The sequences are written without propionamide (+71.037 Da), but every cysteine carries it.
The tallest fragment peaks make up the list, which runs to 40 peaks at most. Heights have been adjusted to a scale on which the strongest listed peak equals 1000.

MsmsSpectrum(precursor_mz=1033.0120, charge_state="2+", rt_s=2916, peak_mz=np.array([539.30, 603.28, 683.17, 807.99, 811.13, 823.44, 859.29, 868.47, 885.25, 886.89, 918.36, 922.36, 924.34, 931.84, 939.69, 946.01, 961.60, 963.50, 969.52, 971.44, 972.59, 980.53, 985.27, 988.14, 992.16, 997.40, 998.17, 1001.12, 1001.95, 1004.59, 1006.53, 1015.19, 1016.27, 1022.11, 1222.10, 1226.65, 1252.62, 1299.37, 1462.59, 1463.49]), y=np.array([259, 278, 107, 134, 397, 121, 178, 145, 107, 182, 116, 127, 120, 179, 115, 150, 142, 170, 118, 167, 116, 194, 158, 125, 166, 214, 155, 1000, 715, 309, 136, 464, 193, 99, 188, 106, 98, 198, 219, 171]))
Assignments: 603.28: y(5), 823.44: y(7), 922.36: y(8), 811.13: y(15)(2+), 885.25: b(9), 1299.37: b(13), 1462.59: b(14), 997.40: b(10)-NH3, 868.47: y(16)(2+) or b(9)-NH3, 1463.49: b(14)+i
Suggested sequence: DVDDGLKAAEEVGYPVM[+15.9949]IK (90%)
PTMs: oxidation on M17; Formula: C90H145N21O32S; Calculated mass: 2064.0085 Da; Precursor mass error: +0.4 ppm; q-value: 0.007; Neutral mass: 2064.009 Da

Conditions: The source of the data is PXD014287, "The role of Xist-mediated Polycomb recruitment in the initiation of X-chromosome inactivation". Source organism: Mus musculus. Conditions of this sample: strain: male embryonic stem cells, Xist-TetOP; material: differentiating embryonic stem cells; treatment: doxycycline (Xist induction); dose: 1.5 µg/ml; time: day 3 of differentiation; medium: LIF withdrawal differentiation medium (DMEM, 10% FBS); extract: Xist ChIRP pull-down, SDS-PAGE separated. Enzyme used for proteolysis: trypsin. Acquisition was done on LTQ Orbitrap Velos. The fragment scans are low resolution (about ±0.5 m/z).